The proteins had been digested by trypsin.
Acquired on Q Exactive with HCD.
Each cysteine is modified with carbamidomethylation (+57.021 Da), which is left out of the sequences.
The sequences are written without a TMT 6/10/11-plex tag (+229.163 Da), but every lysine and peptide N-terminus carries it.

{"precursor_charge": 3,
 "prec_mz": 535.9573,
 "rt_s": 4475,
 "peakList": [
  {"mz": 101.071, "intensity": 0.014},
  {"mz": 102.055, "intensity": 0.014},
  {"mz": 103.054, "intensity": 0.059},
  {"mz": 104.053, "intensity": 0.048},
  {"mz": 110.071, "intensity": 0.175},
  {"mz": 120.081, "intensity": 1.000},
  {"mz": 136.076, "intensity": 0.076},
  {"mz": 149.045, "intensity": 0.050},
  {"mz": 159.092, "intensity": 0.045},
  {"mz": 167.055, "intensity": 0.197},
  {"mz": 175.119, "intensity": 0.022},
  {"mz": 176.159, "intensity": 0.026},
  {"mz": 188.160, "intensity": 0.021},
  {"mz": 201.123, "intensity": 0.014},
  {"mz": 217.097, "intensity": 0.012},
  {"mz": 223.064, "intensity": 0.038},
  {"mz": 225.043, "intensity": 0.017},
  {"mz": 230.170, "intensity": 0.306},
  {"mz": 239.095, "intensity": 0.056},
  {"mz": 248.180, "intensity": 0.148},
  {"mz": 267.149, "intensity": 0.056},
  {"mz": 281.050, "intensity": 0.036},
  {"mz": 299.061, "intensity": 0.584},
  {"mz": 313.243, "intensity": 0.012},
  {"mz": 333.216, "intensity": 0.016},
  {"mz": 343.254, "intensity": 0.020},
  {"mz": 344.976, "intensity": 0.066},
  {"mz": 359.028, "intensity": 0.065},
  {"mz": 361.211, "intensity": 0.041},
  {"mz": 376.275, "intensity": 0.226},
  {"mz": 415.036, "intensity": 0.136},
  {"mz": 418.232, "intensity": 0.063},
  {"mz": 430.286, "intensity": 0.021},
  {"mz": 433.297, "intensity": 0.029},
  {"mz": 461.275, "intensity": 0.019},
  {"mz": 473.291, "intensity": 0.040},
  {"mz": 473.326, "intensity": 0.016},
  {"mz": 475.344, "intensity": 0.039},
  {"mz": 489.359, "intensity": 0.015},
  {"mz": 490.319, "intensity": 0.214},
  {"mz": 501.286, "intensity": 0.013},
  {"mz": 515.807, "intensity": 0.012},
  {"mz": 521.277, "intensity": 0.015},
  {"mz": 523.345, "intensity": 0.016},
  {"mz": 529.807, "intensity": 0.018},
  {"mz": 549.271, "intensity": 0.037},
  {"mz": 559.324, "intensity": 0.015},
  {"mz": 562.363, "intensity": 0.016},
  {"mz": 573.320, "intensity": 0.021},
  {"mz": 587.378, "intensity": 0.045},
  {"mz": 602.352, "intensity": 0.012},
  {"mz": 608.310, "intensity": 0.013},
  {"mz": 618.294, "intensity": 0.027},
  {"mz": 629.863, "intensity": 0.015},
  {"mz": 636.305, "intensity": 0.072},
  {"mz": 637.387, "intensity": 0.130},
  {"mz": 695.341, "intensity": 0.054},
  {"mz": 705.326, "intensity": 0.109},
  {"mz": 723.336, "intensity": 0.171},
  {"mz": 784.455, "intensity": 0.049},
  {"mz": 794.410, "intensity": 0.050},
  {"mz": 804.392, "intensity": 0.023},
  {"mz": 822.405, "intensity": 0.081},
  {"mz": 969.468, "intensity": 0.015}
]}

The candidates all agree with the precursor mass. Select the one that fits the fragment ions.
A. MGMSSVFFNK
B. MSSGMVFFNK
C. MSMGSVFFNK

Option A. The matched b and y ions number 11 for A, 8 for B and 9 for C.

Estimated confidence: almost certain
Identified fragments:
376.275  y1
490.319  y2
637.387  y3
784.455  y4
361.211  b1
418.232  b2
549.271  b3
636.305  b4
723.336  b5
822.405  b6
969.468  b7
473.291  y2-NH3
618.294  b4-H2O
705.326  b5-H2O
804.392  b6-H2O
333.216  a1
521.277  a3
608.310  a4
695.341  a5
794.410  a6
104.053  imm. M
120.081  imm. F
230.170  intact tag